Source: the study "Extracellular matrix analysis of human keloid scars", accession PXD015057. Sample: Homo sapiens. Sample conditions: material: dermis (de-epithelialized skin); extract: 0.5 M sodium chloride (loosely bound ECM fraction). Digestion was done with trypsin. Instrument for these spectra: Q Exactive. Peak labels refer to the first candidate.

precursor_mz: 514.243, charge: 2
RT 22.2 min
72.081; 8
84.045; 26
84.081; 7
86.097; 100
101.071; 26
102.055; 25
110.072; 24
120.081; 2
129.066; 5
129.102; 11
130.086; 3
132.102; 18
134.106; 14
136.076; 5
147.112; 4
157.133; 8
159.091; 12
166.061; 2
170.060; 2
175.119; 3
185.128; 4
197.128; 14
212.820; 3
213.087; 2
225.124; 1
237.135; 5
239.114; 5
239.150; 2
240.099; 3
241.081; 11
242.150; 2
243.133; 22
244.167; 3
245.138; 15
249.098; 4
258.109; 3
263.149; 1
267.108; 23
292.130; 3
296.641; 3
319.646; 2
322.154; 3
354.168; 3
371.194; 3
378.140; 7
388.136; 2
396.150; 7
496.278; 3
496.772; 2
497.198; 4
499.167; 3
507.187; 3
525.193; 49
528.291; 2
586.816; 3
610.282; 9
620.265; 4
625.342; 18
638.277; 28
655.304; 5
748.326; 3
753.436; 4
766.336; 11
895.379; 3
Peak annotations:
* 86.10 = imm(L/I)
* 525.19 = b4
* 638.28 = b5
* 84.05 = imm(E-H2O)
* 101.07 = imm(Q)
* 102.06 = a1
* 110.07 = imm(H)
* 267.11 = b2
* 243.13 = internal-EI
* 766.34 = b6
* 610.28 = a5
* 378.14 = b3-H2O
* 396.15 = b3
* 239.11 = a2
* 497.20 = a4
* 620.27 = b5-H2O
* 249.10 = b2-H2O
* 507.19 = b4-H2O
* 371.19 = internal-EIQ
* 175.12 = y1
* 748.33 = b6-H2O
* 242.15 = internal-IQ
* 225.12 = internal-EI-H2O
ID: EHEEIQSR
Certainty: high
Modifications: none; Elemental formula: C41H66N14O17; Explained intensity: 63%; Bonds covered: 6 of 7; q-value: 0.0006; Source protein: Protein SIX6OS1 (SIX6OS1, Q8N1H7); Precursor neutral mass: 1026.471 Da